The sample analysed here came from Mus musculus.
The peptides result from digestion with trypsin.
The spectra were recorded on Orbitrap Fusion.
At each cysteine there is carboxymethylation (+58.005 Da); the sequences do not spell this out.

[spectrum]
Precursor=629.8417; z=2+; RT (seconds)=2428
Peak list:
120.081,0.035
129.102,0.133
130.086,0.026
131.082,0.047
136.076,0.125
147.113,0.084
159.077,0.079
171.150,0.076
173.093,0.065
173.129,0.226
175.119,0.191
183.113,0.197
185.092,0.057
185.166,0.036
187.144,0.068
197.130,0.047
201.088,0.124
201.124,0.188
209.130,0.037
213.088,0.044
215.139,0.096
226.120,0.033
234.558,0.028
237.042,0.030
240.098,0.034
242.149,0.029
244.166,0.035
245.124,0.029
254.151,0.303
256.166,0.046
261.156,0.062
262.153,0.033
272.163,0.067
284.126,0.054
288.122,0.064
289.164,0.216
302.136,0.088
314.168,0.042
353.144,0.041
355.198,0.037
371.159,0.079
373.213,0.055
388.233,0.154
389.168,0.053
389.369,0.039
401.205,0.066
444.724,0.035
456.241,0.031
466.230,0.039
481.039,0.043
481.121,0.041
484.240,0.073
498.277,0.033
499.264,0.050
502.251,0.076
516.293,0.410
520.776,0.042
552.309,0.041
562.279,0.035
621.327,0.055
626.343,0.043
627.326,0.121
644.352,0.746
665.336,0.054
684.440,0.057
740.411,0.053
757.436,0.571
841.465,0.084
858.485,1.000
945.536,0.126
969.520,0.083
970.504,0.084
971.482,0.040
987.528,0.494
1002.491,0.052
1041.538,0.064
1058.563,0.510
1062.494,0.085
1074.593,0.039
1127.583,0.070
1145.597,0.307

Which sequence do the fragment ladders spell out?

The neutral mass of the precursor (m/z 629.8417, 2+) is 1257.669 Da.

Start at 19.018 (water plus a proton) and follow the y series from the C-terminus:
y1 175.119: +156.101 = R
y2 289.164: +114.045 = N
y3 388.233: +99.069 = V
y4 516.293: +128.060 = Q
y5 644.352: +128.059 = Q
y6 757.436: +113.084 = L/I
y7 858.485: +101.049 = T
y8 987.528: +129.043 = E
y9 1058.563: +71.035 = A
y10 1145.597: +87.034 = S
What is left from the last y ion to MH+: 113.08 = L/I

Series: b; read from: N-terminus; start: a proton (1.007):
b2 201.124: +200.117 = possibly L/I + S, or T + V
b3 272.163: +71.039 = A
b4 401.205: +129.042 = E
b5 502.251: +101.046 = T

Spectrum assigned to LSAETLQQVNR (calc. 1257.668 Da). Telling L from I takes more than these masses.

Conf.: 99%
Annotation:
int SA-CO	131.082
int SA	159.077
int AE-CO	173.093
a2	173.129
y1	175.119
b2-H2O	183.113
int TL-CO	187.144
int TL-H2O	197.130
int AE	201.088
b2	201.124
int TL	215.139
int LQ	242.149
a3	244.166
b3-H2O	254.151
b3	272.163
int AET-H2O	284.126
int SAE	288.122
y2	289.164
int AET	302.136
y5-NH3++	314.168
a4	373.213
y3	388.233
int SAET	389.168
b4	401.205
b5-H2O	484.240
y4-NH3	499.264
b5	502.251
y4	516.293
y9-H2O++	520.776
prec-NH3++	621.327
y5-NH3	627.326
y5	644.352
y6-NH3	740.411
y6	757.436
y7-NH3	841.465
y7	858.485
y8-H2O	969.520
y8-NH3	970.504
y8	987.528
y9-NH3	1041.538
y9	1058.563
y10-H2O	1127.583
y10	1145.597